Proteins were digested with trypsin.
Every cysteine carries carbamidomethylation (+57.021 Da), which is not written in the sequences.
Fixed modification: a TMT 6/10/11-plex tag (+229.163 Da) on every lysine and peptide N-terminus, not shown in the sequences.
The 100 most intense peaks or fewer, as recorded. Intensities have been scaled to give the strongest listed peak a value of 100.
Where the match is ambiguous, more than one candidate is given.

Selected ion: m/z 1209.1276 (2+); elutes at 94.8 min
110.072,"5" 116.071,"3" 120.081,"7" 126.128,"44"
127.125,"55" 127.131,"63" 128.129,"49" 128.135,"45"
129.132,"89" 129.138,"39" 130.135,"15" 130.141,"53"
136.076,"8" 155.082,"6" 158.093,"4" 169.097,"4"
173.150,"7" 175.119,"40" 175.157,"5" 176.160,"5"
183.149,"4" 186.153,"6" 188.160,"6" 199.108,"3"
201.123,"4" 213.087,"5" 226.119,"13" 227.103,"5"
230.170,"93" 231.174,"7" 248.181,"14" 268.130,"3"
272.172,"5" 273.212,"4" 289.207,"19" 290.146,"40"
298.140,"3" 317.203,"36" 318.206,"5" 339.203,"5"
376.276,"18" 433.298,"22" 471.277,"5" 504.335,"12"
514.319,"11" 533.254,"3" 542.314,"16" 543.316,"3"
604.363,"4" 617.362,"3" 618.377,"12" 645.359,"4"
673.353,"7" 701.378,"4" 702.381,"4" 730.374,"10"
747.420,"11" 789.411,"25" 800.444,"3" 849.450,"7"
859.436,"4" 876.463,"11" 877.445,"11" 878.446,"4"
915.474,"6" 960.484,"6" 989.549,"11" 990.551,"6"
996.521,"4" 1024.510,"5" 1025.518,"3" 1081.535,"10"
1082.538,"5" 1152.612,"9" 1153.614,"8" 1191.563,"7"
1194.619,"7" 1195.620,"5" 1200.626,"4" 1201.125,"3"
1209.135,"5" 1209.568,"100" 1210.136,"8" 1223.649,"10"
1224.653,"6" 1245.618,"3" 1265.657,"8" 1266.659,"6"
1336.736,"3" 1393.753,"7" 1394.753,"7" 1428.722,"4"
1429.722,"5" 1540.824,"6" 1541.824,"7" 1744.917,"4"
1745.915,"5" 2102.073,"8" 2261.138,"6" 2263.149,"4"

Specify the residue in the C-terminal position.
It is lysine (K).

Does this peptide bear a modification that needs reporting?
Nope.

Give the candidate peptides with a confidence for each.
SPGAMGFFGLAYLEENAGK
Conf.: 99%
Alternative assignments: none

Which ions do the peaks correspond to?
y1 = 376.276, y2 = 433.298, y3 = 504.335, y4 = 618.377, y5 = 747.420, y6 = 876.463, y7 = 989.549, y8 = 1152.612, y9 = 1223.649, y10 = 1336.736, y11 = 1393.753, y12 = 1540.824, y14 = 1744.917, b1 = 317.203, b3 = 471.277, b4 = 542.314, b5 = 673.353, b6 = 730.374, b7 = 877.445, b8 = 1024.510, b9 = 1081.535, b10 = 1194.619, b11 = 1265.657, b12 = 1428.722, b7-H2O = 859.436, a1 = 289.207, a4 = 514.319, a5 = 645.359, a6 = 702.381, a7 = 849.450, a8 = 996.521, prec-NH3^2 = 1200.626, prec^2 = 1209.135, int(PGA) = 226.119, imm. F = 120.081, imm. Y = 136.076, whole tag = 230.170, reporter = 126.128, reporter = 127.125, reporter = 127.131, reporter = 128.129, reporter = 128.135, reporter = 129.132, reporter = 129.138, reporter = 130.135, reporter = 130.141, whole tag isotope = 231.174, b1 isotope = 318.206, b4 isotope = 543.316, b7 isotope = 878.446, y7 isotope = 990.551, b8 isotope = 1025.518, b9 isotope = 1082.538, y8 isotope = 1153.614, b10 isotope = 1195.620, prec-NH3^2 isotope = 1201.125, y9 isotope = 1224.653, b11 isotope = 1266.659, y11 isotope = 1394.753, b12 isotope = 1429.722, y12 isotope = 1541.824, y14 isotope = 1745.915

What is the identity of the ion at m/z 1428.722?
Assignment for m/z 1428.722: b12, i.e. the first 12 residues (SPGAMGFFGLAY), charge 1+.